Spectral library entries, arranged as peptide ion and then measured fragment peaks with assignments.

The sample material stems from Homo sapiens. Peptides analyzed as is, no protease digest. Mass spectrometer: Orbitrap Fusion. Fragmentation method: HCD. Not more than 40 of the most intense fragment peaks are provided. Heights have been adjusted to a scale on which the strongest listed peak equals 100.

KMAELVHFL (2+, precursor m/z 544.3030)
84.0444/9 imm. E-H2O|84.0808/81 imm. K-NH3|86.0965/100 imm. L/I|102.0549/6 imm. E|104.0529/6 imm. M|110.0714/59 imm. H|
115.0867/6|118.0864/9|120.0809/42 imm. F|129.1024/70|132.1021/9 y1|136.0759/17|
157.1338/14|167.1181/6|173.1286/10|173.4840/9|174.0665/6|185.1289/9|
199.1807/7|201.1238/6|279.1711/10 y2|285.1352/11 HF internal|314.1720/6 AEL internal|332.1280/7 MAE internal|
359.2408/6|405.2216/11 b7^2|416.2298/14 y3|487.3001/7|500.2671/15|532.2885/9|
535.2575/7|535.7892/9 prec-NH3^2|650.6500/7|661.3304/19|672.3741/15 b6|787.3597/6|
809.4319/12 b7|828.4611/11 y7|886.4406/22|959.5010/14 y8
Match confidence: 99%